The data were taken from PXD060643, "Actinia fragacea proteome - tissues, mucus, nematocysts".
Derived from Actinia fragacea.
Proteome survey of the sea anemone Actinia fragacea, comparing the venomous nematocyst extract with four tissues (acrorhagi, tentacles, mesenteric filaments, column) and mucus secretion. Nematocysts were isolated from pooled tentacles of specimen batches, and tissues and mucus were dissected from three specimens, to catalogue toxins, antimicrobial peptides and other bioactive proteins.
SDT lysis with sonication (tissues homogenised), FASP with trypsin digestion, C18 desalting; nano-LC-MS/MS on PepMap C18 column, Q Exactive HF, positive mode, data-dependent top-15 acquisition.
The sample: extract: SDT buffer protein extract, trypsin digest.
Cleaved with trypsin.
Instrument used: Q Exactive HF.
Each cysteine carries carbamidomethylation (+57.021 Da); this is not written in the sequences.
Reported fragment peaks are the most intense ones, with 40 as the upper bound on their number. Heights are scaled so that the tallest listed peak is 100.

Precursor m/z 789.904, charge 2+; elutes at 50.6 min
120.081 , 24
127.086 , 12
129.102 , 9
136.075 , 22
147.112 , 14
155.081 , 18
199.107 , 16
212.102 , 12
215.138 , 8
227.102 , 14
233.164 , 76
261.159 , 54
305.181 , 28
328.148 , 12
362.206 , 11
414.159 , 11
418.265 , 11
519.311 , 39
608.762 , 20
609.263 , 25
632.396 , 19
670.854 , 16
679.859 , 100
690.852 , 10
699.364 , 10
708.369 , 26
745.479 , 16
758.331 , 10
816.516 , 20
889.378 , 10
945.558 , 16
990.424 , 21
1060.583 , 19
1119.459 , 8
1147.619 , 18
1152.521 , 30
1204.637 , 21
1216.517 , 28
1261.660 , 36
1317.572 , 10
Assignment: YGPGGSDEALITLGTK
Match confidence: confident
Also possible: none found
Bonds covered: 14 of 15
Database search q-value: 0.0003
From protein: Peptidyl-glycine alpha-amidating monooxygenase B-like isoform X1 (LOC116290559, A0A6P8HEP5)
Observed mass: 1577.793 Da
Residues the ladder does not order: G14-T15
Interpreted peaks:
GP-CO internal 127.086
y1-H2O 129.102
imm. Y 136.075
y1 147.112
GP internal 155.081
GPG internal 212.102
IT internal 215.138
y3 305.181
PGGSD internal 414.159
y4 418.265
y5 519.311
y6 632.396
y14-H2O(2+) 670.854
y14(2+) 679.859
y15-H2O(2+) 699.364
y15(2+) 708.369
y7 745.479
y8 816.516
y9 945.558
y10 1060.583
y11 1147.619
y12 1204.637
y13 1261.660
Further peaks fit a co-eluting peptide: FITPETMSM(ox)DYVK, charge 2, m/z 789.37; its peaks: b2 261.159, b3 362.206, y6 758.331, y7 889.378, y8 990.424, y9 1119.459, y10 1216.517, y11 1317.572